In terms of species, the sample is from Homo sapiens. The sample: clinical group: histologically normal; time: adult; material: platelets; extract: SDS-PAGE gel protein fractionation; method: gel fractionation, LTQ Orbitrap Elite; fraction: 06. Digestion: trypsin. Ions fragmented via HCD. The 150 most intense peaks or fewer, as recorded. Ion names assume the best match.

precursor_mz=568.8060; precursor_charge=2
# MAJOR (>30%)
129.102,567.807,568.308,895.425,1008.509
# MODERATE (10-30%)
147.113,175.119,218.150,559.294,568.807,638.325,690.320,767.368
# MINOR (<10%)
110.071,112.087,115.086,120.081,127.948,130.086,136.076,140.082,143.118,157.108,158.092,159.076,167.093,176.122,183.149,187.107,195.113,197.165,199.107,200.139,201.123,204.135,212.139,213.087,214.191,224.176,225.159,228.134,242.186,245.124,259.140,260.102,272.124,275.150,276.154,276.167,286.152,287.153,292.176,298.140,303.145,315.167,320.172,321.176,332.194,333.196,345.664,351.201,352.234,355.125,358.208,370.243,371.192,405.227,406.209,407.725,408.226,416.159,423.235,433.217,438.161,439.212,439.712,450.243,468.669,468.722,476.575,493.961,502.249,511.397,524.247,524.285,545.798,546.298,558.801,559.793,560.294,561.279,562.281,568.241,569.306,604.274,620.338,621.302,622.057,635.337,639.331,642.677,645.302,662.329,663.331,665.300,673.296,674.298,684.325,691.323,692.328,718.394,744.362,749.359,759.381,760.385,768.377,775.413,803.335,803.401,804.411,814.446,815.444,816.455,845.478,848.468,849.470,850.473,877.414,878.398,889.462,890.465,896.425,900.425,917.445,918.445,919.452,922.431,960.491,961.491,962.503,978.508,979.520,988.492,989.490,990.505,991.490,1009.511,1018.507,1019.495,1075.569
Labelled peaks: 175.119 is y1, 276.167 is y2, 423.235 is y3, 524.285 is y4, 638.325 is y5, 767.368 is y6, 895.425 is y7, 1008.509 is y8, 242.186 is b2, 370.243 is b3, 157.108 is y1-H2O, 158.092 is y1-NH3, 259.140 is y2-NH3, 405.227 is y3-H2O, 406.209 is y3-NH3, 621.302 is y5-NH3, 749.359 is y6-H2O, 877.414 is y7-H2O, 878.398 is y7-NH3, 439.212 is y7-H2O++, 990.505 is y8-H2O, 991.490 is y8-NH3, 224.176 is b2-H2O, 225.159 is b2-NH3, 352.234 is b3-H2O, 214.191 is a2, 568.807 is prec++, 371.192 is int(IQQ(deam)), 112.087 is immonium R-NH3, 120.081 is immonium F, 176.122 is y1 13C, 439.712 is y7-H2O++ 13C, 569.306 is prec++ 13C, 639.331 is y5 13C, 768.377 is y6 13C, 896.425 is y7 13C, 1009.511 is y8 13C
Leading candidate: KIQQ(deam)NTFTR (firm, 99%)
Formula: C49H81N15O16 | Calculated monoisotopic mass: 1135.5986 Da | Precursor error: -1.0 ppm | Share of listed intensity explained: 34% | Measured neutral mass: 1135.597 Da | Order taken from the database: none